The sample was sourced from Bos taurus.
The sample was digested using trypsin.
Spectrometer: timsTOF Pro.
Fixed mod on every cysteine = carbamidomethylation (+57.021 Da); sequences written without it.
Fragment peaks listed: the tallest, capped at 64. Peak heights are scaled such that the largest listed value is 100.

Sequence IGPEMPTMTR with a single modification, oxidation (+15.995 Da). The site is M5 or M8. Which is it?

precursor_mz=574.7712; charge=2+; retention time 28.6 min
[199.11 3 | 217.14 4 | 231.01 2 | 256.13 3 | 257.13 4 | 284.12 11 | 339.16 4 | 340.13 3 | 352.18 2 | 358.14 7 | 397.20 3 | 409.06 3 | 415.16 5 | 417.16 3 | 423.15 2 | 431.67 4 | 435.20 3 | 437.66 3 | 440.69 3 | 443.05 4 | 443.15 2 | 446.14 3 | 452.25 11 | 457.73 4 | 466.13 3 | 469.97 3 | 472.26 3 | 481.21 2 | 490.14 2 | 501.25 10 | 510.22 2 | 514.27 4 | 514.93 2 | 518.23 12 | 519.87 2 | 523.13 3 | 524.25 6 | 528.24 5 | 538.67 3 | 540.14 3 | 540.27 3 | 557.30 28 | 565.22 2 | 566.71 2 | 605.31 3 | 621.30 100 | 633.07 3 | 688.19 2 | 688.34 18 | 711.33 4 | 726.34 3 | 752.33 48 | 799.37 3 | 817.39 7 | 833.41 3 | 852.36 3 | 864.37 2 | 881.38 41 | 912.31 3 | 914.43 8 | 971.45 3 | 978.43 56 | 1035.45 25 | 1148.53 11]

Judged by y_4 at 524.25, b_5 at 528.24 and y_5 at 621.30, the fit is to M8 and not to M5. M8 is the site: IGPEMPTM[Oxidation]TR.

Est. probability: 99%
Ion assignments: {"621.30": "y_5", "978.43": "y_8", "752.33": "y_6", "881.38": "y_7", "557.30": "y_5-CH4SO", "1035.45": "y_9", "688.34": "y_6-CH4SO", "518.23": "y_9^2+", "284.12": "internal GPE", "1148.53": "parent", "914.43": "y_8-CH4SO", "358.14": "internal PEM", "524.25": "y_4", "528.24": "b_5", "415.16": "internal GPEM", "397.20": "b_4", "971.45": "y_9-CH4SO", "726.34": "b_7", "199.11": "internal PT", "340.13": "internal PEM-H2O"}